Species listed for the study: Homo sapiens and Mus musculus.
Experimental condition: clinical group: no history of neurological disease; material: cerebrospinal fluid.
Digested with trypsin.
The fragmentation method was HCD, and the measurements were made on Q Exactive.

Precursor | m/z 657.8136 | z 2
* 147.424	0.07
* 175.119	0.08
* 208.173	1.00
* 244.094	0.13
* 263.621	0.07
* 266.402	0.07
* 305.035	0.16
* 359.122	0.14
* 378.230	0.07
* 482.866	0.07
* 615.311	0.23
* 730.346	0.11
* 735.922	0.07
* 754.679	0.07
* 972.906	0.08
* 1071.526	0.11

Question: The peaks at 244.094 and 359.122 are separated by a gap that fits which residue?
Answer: The spacing comes out at 115.028. That corresponds to aspartate (D), residue mass 115.027.

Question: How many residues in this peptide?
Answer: Residue count: 11.

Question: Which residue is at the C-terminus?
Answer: Arginine (R).

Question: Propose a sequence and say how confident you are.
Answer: NEDIIDPVEDR (confidence 0.99)

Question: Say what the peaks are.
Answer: 175.119 (y1) | 244.094 (b2) | 359.122 (b3) | 615.311 (y5) | 730.346 (y6) | 1071.526 (y9)

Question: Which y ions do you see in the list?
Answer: y1, y5, y6 and y9.

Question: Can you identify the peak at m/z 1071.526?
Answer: m/z 1071.526 represents y9, namely the last 9 residues (DIIDPVEDR), charge 1+.

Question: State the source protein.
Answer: Netrin receptor UNC5C (UNC5C, O95185, Homo sapiens), residues 204 to 214.